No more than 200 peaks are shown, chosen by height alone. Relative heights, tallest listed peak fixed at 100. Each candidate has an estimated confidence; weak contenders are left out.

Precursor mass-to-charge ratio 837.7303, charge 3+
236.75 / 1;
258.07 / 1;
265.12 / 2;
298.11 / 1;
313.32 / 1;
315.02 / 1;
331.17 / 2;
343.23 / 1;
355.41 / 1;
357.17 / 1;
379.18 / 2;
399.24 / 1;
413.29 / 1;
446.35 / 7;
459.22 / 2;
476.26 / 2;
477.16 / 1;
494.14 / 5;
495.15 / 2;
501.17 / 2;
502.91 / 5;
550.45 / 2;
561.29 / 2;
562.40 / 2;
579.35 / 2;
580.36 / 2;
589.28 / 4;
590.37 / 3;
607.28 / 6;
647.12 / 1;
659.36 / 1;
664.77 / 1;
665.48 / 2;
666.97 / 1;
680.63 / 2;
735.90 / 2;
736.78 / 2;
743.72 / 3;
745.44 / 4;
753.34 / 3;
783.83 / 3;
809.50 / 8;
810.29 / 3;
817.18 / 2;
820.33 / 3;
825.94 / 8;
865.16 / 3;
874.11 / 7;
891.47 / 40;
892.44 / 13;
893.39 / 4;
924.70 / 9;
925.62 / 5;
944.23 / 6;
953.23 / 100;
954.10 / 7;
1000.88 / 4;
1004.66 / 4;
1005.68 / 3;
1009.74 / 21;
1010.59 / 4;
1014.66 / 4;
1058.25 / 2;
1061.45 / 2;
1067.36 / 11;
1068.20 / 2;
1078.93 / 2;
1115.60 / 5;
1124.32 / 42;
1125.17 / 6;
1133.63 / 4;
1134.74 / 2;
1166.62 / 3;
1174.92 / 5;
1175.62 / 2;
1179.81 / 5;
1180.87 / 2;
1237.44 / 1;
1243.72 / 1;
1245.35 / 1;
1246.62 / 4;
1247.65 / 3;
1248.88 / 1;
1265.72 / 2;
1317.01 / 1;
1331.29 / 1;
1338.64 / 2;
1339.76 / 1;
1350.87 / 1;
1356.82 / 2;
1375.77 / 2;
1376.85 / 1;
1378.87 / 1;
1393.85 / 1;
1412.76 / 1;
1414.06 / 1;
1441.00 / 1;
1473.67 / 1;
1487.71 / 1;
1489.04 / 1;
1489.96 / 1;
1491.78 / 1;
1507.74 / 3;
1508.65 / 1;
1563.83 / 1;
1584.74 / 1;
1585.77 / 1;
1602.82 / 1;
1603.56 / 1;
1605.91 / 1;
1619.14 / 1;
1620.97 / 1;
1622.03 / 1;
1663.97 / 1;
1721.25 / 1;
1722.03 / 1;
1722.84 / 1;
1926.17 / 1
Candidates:
* YTNDLGTEIEEIEIPEDHLDR[Label:13C(6)15N(4)] (high)
Bonds covered: 13 of 20; Measured neutral mass: 2510.169 Da
Fragment annotation:
  379.18 b3
  446.35 y7++
  494.14 b4
  495.15 b4 13C
  550.45 y4
  579.35 a5
  589.28 b5-H2O
  607.28 b5
  745.44 b13-H2O++
  753.34 y12++
  809.50 y13++
  874.11 y14++
  891.47 y7
  892.44 y7 13C
  924.70 y15++
  953.23 y16++
  1004.66 y8
  1005.68 y8 13C
  1009.74 y17++
  1067.36 y18++
  1124.32 y19++
  1133.63 y9
  1134.74 y9 13C
  1246.62 y10
  1247.65 y10 13C
  1507.74 b13
  1508.65 b13 13C

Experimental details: Source species: Staphylococcus aureus subsp. aureus str. Newman. The sample: strain: Newman; material: cells; medium: chemically defined medium without methionine; treatment: methionine addition after methionine deprivation; dose: 10 mM methionine. Peptides were produced with trypsin as the protease. Fragments were measured at unit resolution, so match them within 0.5 m/z.